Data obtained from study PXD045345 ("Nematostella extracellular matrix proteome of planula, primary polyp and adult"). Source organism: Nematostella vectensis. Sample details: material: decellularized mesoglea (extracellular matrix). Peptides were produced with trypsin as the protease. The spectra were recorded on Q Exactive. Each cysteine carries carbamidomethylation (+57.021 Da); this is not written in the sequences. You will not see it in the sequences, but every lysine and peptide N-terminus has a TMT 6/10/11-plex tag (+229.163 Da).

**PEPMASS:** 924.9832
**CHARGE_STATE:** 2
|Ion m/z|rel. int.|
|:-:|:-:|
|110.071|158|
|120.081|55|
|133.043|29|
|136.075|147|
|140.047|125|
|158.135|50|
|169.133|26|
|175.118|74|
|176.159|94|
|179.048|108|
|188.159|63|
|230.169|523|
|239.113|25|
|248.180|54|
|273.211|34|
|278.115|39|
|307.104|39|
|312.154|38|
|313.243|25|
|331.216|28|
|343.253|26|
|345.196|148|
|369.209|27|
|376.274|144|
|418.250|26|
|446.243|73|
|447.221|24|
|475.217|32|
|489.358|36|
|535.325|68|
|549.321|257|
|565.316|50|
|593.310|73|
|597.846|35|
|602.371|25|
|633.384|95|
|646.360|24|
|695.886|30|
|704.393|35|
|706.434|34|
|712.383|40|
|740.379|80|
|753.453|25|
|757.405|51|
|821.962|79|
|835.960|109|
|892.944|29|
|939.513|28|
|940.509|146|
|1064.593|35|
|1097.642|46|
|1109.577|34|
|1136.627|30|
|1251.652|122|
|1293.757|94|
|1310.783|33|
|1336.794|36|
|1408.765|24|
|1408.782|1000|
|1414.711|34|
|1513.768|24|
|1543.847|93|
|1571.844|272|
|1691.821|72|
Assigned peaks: 179.048 y1+ | 278.115 y2+ | 1109.577 y7+ | 345.196 b1+ | 446.243 b2+ | 593.310 b3+ | 740.379 b4+ | 1097.642 b5+ | 549.321 b5++ | 597.846 b6++ | 1293.757 b7+ | 1408.782 b8+ | 1571.844 b9+ | 835.960 b10++ | 695.886 b8-H2O++ | 418.250 a2+ | 565.316 a3+ | 712.383 a4+ | 1543.847 a9+ | 312.154 internal PVD | 475.217 internal PVDY | 120.081 imm. F | 133.043 imm. C(cam) | 136.075 imm. Y | 230.169 tag ion
Putative peptide: DTFFKPVDYVC (prob. 0.99)
PTMs: only the fixed ones
Molecular formula: C81[13C]8H131N15[15N]2O23S
Bond coverage: 10 of 10
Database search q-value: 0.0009
Source protein: Peptidase M20 dimerisation domain-containing protein (NEMVEDRAFT_v1g183701, A7RZC0)
Location: 184-194
Species: Nematostella vectensis
Termini: one end was not made by the enzyme
Order taken from the database: none